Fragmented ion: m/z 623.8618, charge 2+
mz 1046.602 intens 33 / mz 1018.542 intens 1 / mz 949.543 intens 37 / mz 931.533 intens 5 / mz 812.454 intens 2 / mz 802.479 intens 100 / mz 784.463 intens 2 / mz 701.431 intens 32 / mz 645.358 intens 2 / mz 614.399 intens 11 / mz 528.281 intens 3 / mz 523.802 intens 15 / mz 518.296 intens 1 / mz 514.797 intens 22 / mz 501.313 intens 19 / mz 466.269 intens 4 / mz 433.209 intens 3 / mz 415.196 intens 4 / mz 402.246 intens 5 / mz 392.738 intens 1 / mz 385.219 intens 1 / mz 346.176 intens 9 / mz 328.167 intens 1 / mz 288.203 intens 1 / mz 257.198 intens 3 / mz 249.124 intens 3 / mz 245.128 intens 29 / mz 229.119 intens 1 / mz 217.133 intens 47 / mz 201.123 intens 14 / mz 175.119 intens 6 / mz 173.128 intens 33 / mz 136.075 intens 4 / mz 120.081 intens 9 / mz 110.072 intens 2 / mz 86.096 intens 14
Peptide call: SIPFTSIVNIR [very strong, 99%]
PTMs: none
Molecular formula: C57H95N15O16
Monoisotopic mass: 1245.7081 Da
Precursor error: +0.7 ppm
Intensity explained: 96%
Cleavages seen: 9 of 10
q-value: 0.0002
Termini: one end was not made by the enzyme
Peak identities:
y(7)+	802.48
internal PF-CO	217.13
y(8)+	949.54
a(2)+	173.13
y(9)+	1046.60
y(6)+	701.43
internal PF	245.13
y(9)-H2O++	514.80
y(4)+	501.31
y(9)++	523.80
immonium L/I	86.10
b(2)+	201.12
y(5)+	614.40
internal PFT	346.18
immonium F	120.08
y(1)+	175.12
y(3)+	402.25
y(8)-H2O+	931.53
y(8)-H2O++	466.27
b(5)-H2O+	528.28
internal PFTS	433.21
internal FT	249.12
y(7)-H2O+	784.46
internal PFTSIV	645.36
y(2)+	288.20
internal PFT-H2O	328.17
y(7)-H2O++	392.74
y(3)-NH3+	385.22

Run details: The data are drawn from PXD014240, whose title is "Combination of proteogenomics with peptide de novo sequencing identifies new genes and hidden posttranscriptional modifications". The sample was taken from Sordaria macrospora. The sample: strain: R19027 (wild type); genotype: wild type; genome: PRJNA391581; material: mycelium; time: 7 days; medium: BMM liquid medium; method: trypsin digestion, pH 8. Enzymatic digestion was performed using trypsin.